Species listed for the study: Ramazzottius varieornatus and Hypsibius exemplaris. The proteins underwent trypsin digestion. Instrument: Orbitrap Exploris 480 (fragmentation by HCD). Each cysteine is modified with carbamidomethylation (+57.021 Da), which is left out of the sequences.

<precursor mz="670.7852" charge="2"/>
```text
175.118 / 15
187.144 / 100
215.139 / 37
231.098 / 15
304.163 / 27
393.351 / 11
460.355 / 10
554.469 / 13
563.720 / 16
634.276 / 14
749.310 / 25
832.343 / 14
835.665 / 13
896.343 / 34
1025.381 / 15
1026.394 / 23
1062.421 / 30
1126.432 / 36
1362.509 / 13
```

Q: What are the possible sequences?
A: TLTEM(ox)DSQDER, 99%

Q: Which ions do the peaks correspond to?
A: 175.12 y1 +R, 304.16 y2 +E, 634.28 y5 +SQD, 749.31 y6 +D, 896.34 y7 +M(ox), 1025.38 y8 +E, 1126.43 y9 +T, 563.72 y9++, 215.14 b2 +TL, 832.34 y7-CH4SO, 187.14 a2, 231.10 TE internal

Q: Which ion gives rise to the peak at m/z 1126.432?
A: Ion: y9. m/z: 1126.432. Corresponds to the last 9 residues (TEMDSQDER), charge 1+.

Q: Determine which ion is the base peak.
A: The peak at m/z 187.144 comes from a2, that is, the first 2 residues (TL), charge 1+, minus CO.

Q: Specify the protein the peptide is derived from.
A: Coatomer subunit delta (BV898_07217, A0A1W0WUA3, Hypsibius exemplaris), residues 132 to 142.

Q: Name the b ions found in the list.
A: b2.